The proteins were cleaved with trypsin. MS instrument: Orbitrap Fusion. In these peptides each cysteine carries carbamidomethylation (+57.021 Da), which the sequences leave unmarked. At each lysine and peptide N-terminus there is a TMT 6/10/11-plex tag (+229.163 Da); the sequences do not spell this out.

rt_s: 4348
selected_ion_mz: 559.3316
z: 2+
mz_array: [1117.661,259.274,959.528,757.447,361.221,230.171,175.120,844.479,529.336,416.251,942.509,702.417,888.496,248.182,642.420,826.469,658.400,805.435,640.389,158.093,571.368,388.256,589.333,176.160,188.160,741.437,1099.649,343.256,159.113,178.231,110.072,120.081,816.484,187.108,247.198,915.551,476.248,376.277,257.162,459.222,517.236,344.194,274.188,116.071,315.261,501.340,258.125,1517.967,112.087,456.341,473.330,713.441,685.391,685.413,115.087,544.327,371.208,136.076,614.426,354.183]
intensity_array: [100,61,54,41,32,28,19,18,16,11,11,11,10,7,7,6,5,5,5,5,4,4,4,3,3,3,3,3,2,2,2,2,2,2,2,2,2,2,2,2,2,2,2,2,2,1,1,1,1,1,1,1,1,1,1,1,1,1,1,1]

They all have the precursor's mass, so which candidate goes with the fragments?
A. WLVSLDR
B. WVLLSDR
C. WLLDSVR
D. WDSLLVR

C; WLLDSVR. The number of matched b and y ions is 5 for A, 3 for B, 11 for C and 5 for D.

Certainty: 99%
Peaks accounted for: 112.087: immonium R-NH3, 158.093: y1-NH3, 175.120: y1, 230.171: tag ion, 257.162: y2-NH3, 274.188: y2, 344.194: y3-NH3, 361.221: y3, 388.256: a1, 416.251: b1, 459.222: y4-NH3, 476.248: y4, 501.340: a2, 529.336: b2, 589.333: y5, 614.426: a3, 642.420: b3, 685.391: y6-NH3, 702.417: y6, 757.447: b4, 816.484: a5, 826.469: b5-H2O, 844.479: b5, 1117.661: precursor